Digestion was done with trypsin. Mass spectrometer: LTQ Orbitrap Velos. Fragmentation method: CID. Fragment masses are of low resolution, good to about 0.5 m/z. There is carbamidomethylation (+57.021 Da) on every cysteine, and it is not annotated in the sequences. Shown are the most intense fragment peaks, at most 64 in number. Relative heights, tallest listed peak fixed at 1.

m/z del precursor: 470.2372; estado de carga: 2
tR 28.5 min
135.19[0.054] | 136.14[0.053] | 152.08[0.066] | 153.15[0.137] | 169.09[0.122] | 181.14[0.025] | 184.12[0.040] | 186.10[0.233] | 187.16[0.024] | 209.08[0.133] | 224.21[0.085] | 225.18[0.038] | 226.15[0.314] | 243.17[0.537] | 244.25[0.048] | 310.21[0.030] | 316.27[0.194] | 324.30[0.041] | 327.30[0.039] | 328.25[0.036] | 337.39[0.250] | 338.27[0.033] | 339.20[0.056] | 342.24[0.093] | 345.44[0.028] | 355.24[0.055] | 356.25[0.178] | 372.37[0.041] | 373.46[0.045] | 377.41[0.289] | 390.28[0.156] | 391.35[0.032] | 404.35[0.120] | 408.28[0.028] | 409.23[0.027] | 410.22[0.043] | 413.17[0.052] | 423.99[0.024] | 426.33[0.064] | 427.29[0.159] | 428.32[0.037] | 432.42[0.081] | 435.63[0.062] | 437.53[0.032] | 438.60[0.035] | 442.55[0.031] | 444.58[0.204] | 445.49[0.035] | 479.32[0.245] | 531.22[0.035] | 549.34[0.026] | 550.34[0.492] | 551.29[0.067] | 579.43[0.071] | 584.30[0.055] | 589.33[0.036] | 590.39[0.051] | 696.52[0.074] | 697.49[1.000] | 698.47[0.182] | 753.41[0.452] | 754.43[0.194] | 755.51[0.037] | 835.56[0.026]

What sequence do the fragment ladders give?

Precursor m/z 470.2372 at 2+ works out to 938.460 Da neutral mass.

y ladder (C-terminus first), start = water + proton (19.018):
y 153.15: +134.13 = an unread stretch
y 316.27: +163.12 = Y
y 479.32: +163.05 = Y
y 550.34: +71.02 = A
y 697.49: +147.15 = F
Interval from the last y ion to the full peptide (MH+): 241.98 = a gap that may be E + L/I, or K/Q + N (this step gives no order)

The b series is read from the N-terminus and starts from a proton (1.007):
b2 243.17: +242.16 = a gap that may be E + L/I, or K/Q + N (this step gives no order)
b3 390.28: +147.11 = F

From these steps alone: [242.16]FAYY[134.13].

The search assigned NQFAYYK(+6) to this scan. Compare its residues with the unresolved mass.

NQ accounts for the 242.16 gap (calc. 242.102).
K(+6) accounts for the 134.13 gap (calc. 134.115).
The peptide's calculated mass is 938.459 Da.

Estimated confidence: firm
Fragment ions: 135.19 y(1)-H2O, 153.15 y(1), 226.15 b(2)-NH3, 243.17 b(2), 316.27 y(2), 390.28 b(3), 391.35 b(3) 13C, 479.32 y(3), 550.34 y(4), 551.29 y(4) 13C, 697.49 y(5), 698.47 y(5) 13C